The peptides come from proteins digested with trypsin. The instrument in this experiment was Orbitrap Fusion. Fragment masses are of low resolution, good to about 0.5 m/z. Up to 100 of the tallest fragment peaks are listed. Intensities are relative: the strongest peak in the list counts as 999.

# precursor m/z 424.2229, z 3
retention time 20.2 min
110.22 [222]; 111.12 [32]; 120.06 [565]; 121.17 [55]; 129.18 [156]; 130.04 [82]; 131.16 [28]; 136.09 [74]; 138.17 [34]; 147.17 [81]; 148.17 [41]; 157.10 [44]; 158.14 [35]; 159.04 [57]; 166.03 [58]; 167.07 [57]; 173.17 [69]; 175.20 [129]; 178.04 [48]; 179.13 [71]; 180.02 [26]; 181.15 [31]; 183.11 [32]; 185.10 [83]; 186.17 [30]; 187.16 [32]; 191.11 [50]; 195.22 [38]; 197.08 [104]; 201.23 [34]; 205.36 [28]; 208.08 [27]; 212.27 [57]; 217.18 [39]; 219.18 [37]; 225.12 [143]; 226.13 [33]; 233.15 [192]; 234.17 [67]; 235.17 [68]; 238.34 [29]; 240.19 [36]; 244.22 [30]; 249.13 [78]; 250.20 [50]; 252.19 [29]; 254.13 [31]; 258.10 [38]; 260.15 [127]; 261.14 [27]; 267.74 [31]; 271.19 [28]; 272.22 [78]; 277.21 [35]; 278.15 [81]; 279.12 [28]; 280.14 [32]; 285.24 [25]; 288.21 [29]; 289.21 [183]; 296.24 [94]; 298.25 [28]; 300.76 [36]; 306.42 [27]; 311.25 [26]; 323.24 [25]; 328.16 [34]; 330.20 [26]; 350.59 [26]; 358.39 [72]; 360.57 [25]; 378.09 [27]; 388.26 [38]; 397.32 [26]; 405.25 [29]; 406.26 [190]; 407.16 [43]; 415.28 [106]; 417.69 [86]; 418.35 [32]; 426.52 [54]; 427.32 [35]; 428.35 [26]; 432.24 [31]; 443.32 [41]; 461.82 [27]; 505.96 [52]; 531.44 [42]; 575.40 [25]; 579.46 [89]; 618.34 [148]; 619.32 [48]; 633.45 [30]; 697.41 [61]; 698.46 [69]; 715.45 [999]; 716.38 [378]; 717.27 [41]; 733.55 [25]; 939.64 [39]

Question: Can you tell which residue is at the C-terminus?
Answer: Residue: arginine (R).

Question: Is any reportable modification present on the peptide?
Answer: No, none to report.

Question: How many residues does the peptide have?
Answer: 11 residues long.

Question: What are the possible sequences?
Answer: LFASHPSLENR
Confidence: 99%

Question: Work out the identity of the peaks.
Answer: 175.20 [y1 +R] | 289.21 [y2 +N] | 531.44 [y4 +LE] | 618.34 [y5 +S] | 715.45 [y6 +P] | 939.64 [y8 +SH] | 579.46 [y10++ +FA] | 233.15 [a2] | 110.22 [Imm-H] | 120.06 [Imm-F] | 619.32 [y5 isotope] | 716.38 [y6 isotope]

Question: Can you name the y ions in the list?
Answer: y1, y2, y4, y5, y6, y8 and y10.